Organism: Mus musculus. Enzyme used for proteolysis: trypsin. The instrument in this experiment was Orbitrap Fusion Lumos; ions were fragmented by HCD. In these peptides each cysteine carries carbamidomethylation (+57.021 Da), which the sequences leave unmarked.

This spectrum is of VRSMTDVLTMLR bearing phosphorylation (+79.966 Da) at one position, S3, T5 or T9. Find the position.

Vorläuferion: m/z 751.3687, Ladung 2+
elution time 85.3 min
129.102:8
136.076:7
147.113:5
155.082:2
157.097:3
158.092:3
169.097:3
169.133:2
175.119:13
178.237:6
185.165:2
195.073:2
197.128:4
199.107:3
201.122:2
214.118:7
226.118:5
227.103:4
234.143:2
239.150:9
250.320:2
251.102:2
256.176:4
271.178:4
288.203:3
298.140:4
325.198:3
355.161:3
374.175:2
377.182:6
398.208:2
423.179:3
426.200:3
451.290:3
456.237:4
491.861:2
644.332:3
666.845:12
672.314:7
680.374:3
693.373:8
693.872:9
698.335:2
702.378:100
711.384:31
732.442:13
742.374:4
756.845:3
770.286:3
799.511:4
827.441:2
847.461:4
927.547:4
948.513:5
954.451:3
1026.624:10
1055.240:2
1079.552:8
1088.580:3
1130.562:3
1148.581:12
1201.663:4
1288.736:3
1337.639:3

The modified residue is S3: VRS[+79.9663]MTDVLTMLR. When tested against b3 at 423.179, y8 at 948.513 and y9 at 1079.552, the placement at S3 holds and the placement at T5 does not. Judged by y6 at 732.442, y8 at 948.513 and y9 at 1079.552, the fit is to S3 and not to T9.

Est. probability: 99%
Fragment assignments:
158.092 y1-NH3
175.119 y1
239.150 b2-NH3
256.176 b2
271.178 y2-NH3
288.203 y2
325.198 b3-H3PO4
423.179 b3
456.237 b4-H3PO4
672.314 b6-H3PO4
702.378 parent-H3PO4++
732.442 y6
742.374 parent-H2O++
770.286 b6
847.461 y7
948.513 y8
1079.552 y9
1148.581 y10-H3PO4